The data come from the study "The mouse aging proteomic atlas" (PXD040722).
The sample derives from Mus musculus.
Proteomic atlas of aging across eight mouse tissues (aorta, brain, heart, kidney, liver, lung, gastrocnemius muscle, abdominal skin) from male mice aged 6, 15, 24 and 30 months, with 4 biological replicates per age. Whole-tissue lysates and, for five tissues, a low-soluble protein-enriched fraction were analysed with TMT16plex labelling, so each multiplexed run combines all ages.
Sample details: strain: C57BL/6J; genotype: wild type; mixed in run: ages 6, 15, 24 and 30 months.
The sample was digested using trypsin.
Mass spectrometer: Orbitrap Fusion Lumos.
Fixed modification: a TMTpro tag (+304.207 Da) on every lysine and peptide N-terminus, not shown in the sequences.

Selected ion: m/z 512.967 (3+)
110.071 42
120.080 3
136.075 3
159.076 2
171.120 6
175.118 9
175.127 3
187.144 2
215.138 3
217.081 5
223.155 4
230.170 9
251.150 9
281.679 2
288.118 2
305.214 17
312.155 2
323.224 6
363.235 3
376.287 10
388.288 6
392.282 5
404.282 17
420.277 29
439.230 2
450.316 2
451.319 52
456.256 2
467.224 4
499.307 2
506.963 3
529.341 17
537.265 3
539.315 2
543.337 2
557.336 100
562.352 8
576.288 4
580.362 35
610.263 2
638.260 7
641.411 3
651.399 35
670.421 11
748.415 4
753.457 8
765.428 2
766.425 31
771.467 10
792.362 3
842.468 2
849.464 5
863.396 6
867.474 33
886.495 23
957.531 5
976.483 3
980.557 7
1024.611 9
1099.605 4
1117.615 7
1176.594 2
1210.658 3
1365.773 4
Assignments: y1 +K (451.319) | y2 +E (580.362) | y3 +A (651.399) | y4 +D (766.425) | y5 +T (867.474) | y6 +L (980.557) | b1 +V (404.282) | b2 +H[+15.9949] (557.336) | b3 +L (670.421) | b4 +T (771.467) | b5 +D (886.495) | b6 +A (957.531) | y2-H2O (562.352) | y2-H2O^2 (281.679) | y4-H2O (748.415) | y5-H2O (849.464) | b4-H2O (753.457) | a1 (376.287) | a2 (529.341) | precursor-H2O^3 (506.963) | internal-LT-CO (187.144) | internal-LT (215.138) | internal-TD (217.081) | internal-TDA (288.118) | imm H (110.071) | tag ion (305.214)
Peptide matches:
1. VH[+15.9949]LTDAEK, probability 60%
Observed mass: 1535.879 Da